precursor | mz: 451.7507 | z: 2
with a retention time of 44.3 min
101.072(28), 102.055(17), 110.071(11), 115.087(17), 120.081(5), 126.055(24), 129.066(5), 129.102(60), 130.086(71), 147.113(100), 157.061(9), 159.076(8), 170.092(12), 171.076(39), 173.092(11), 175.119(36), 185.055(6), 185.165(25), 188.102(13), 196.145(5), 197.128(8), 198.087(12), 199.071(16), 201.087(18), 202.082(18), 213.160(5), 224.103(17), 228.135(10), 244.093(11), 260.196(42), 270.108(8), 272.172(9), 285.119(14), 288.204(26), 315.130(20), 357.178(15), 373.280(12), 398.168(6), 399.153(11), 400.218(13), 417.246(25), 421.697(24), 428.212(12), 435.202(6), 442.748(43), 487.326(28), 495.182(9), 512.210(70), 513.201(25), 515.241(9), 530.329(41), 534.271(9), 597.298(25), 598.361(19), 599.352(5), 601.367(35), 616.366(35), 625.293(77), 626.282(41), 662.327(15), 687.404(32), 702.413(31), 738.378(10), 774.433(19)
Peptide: QSAENLIK
Certainty: confident
Modified residues: none | Monoisotopic mass: 901.4869 Da | Error: -0.1 ppm | Intensity explained: 61% | Backbone bonds with an ion: 7 of 7 | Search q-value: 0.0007 | Observed mass: 901.487 Da | Residues whose order the peaks leave open: none
Marked peaks: 101.072 [a1] | 102.055 [E immonium] | 129.102 [y1-H2O] | 130.086 [y1-NH3] | 147.113 [y1] | 159.076 [SA internal] | 173.092 [AE-CO internal] | 188.102 [a2] | 198.087 [b2-H2O] | 199.071 [b2-NH3] | 201.087 [AE internal] | 228.135 [NL internal] | 244.093 [EN internal] | 260.196 [y2] | 270.108 [b3-NH3] | 315.130 [AEN internal] | 357.178 [ENL internal] | 373.280 [y3] | 398.168 [b4-H2O] | 399.153 [b4-NH3] | 428.212 [AENL internal] | 442.748 [parent-H2O²⁺] | 487.326 [y4] | 512.210 [b5-H2O] | 598.361 [y5-H2O] | 616.366 [y5] | 625.293 [b6-H2O] | 626.282 [b6-NH3] | 687.404 [y6] | 738.378 [b7-H2O] | 774.433 [y7]

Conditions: The digesting enzyme was trypsin. Spectra were acquired on Q Exactive.